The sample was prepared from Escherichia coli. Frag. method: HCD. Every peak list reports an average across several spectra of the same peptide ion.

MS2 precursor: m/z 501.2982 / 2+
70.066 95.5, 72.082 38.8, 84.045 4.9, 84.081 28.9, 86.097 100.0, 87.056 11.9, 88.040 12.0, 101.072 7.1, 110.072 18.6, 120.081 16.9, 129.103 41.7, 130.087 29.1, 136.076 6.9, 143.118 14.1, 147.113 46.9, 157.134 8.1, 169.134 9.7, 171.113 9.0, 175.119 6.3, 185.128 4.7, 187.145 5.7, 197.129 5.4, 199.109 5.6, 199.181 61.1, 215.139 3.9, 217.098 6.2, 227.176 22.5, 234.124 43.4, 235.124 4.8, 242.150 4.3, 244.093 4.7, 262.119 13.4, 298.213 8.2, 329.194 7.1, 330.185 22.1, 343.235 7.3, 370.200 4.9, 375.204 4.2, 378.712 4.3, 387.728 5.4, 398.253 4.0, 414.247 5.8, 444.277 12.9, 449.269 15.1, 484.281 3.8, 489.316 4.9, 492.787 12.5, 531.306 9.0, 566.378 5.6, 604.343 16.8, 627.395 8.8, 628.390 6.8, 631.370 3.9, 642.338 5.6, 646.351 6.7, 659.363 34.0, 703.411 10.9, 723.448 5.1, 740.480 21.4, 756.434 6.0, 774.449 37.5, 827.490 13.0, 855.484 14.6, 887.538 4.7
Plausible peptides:
- NFLRQPVK - 99%
Modified residues: none; Calculated mass: 1000.5818 Da; Source protein: L-asparaginase 1 (ansA, P0A962); Species: Escherichia coli; Stretches of unproven order: none
Identified fragments: imm P (70.066) | imm V (72.082) | imm Q-NH3 (84.045) | imm K-NH3 (84.081) | imm L/I (86.097) | a1 (87.056) | imm Q (101.072) | imm F (120.081) | y1-H2O (129.103) | y1-NH3 (130.087) | y1 (147.113) | int(PV-CO) (169.134) | int(PV) (197.129) | a2 (234.124) | a2 isotope (235.124) | b2 (262.119) | b5^2+ (330.185) | y3 (343.235) | b6-NH3^2+ (370.200) | b3 (375.204) | b6^2+ (378.712) | int(LRQ) (398.253) | y7^2+ (444.277) | parent-NH3^2+ (492.787) | b4 (531.306) | y5 (627.395) | y5 isotope (628.390) | a5 (631.370) | b5-NH3 (642.338) | b5 (659.363) | y6-NH3 (723.448) | y6 (740.480) | a7 (827.490) | b7 (855.484)